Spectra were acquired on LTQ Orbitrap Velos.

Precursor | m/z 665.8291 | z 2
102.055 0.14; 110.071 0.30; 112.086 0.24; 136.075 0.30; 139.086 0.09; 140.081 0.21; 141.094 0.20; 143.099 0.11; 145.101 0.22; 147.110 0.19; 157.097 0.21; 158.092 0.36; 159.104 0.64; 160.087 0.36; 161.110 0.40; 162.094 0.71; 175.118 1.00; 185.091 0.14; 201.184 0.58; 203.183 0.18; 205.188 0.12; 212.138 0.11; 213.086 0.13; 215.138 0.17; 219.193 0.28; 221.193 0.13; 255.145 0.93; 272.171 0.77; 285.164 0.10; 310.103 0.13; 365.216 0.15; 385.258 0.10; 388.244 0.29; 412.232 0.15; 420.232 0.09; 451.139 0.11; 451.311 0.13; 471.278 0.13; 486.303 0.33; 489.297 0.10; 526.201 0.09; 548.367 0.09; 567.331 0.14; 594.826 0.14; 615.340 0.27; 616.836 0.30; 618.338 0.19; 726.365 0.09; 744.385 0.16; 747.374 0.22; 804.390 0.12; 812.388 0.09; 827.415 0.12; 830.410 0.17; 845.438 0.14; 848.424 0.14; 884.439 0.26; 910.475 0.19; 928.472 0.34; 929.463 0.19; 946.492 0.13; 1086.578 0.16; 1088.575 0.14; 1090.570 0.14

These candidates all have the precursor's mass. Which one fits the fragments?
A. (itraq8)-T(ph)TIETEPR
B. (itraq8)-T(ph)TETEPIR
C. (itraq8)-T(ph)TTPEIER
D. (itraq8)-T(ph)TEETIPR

D. Count of matched b and y ions: 4 for A, 5 for B, 3 for C and 7 for D.

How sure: strong, 90%
Lower-ranked matches: (itraq8)-TT(ph)EETIPR [very weak, 10%]
Labelled peaks (first sequence):
Imm-E: 102.055
Imm-R-NH3: 112.086
y1-NH3: 158.092
y1: 175.118
y2-NH3: 255.145
y2: 272.171
y3: 385.258
y4: 486.303
b2-H3PO4: 489.297
y5: 615.340
precursor-H3PO4 2+: 616.836
b3-H3PO4: 618.338
y6-H2O: 726.365
y6: 744.385
b4-H3PO4: 747.374
y7-H2O: 827.415
y7: 845.438
b5-H3PO4: 848.424